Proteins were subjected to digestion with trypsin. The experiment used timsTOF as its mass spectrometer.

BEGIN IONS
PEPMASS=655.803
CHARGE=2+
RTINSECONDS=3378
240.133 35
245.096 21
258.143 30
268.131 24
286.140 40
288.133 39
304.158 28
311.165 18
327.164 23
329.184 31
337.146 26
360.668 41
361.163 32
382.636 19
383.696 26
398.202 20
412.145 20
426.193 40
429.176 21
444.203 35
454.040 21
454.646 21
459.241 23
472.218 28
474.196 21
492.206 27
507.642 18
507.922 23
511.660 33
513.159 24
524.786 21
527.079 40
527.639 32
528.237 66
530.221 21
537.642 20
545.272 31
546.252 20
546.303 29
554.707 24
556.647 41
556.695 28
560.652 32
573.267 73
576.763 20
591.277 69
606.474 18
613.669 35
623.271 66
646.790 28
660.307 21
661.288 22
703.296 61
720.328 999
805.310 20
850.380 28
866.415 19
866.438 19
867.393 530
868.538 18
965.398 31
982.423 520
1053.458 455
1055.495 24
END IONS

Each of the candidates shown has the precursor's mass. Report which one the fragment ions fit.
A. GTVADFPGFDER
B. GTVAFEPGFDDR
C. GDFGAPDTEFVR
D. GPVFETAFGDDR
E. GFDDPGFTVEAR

A, sequence GTVADFPGFDER. Matching b and y ions: 12 for A, 5 for B, 1 for C, 0 for D and 0 for E.

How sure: confident
Annotated peaks:
* 720.328 = y6
* 867.393 = y7
* 982.423 = y8
* 1053.458 = y9
* 573.267 = b6-H2O
* 591.277 = b6
* 623.271 = y5
* 703.296 = y6-NH3
* 360.668 = y6++
* 286.140 = int(VAD)
* 426.193 = b5-H2O
* 240.133 = b3-H2O
* 444.203 = b5
* 329.184 = b4
* 965.398 = y8-NH3
* 258.143 = b3
* 850.380 = y7-NH3
* 646.790 = prec-H2O++
* 304.158 = y2
* 576.763 = y10++
* 311.165 = b4-H2O